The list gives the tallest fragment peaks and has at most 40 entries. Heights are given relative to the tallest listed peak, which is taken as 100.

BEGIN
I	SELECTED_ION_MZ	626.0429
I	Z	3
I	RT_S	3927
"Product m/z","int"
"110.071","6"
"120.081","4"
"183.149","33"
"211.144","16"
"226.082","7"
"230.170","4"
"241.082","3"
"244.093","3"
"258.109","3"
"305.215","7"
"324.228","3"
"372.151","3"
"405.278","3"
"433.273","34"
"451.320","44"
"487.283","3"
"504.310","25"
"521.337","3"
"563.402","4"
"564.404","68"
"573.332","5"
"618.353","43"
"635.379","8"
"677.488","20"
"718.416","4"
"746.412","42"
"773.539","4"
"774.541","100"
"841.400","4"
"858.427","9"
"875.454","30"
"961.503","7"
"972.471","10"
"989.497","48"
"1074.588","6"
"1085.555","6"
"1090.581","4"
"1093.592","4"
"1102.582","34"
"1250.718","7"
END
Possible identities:
#1 (tmtpro)-QANQENLPILK(tmtpro), probability 0.99
Elemental formula: C71[13C]14H144N18[15N]4O24 | Calculated mass: 1875.1075 Da | Matched intensity: 91% | Cleavages seen: 10 of 10 | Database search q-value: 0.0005 | Observed mass: 1875.107 Da
Assigned peaks: y_1 = 451.320; y_2 = 564.404; y_3 = 677.488; y_4 = 774.541; b_1 = 433.273; b_2 = 504.310; b_3 = 618.353; b_4 = 746.412; b_5 = 875.454; b_6 = 989.497; b_7 = 1102.582; b_2-NH3 = 487.283; b_5-NH3 = 858.427; b_6-NH3 = 972.471; b_7-NH3 = 1085.555; a_1 = 405.278; a_4 = 718.416; a_6 = 961.503; a_7 = 1074.588; int. LP-CO = 183.149; int. LP = 211.144; int. EN-H2O = 226.082; int. EN = 244.093; int. QE = 258.109; int. LPI = 324.228; int. NQE = 372.151; intact tag = 305.215

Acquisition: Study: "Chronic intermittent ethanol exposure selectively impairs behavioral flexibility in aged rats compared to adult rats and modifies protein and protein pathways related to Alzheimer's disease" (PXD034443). Origin (species): Rattus norvegicus. Sample conditions: material: hippocampus; time: aged (70 weeks old at start); tmt mix: ethanol gavage and water gavage rats; fraction: 4. Peptides were produced with trypsin as the protease. The experiment used Q Exactive HF as its mass spectrometer.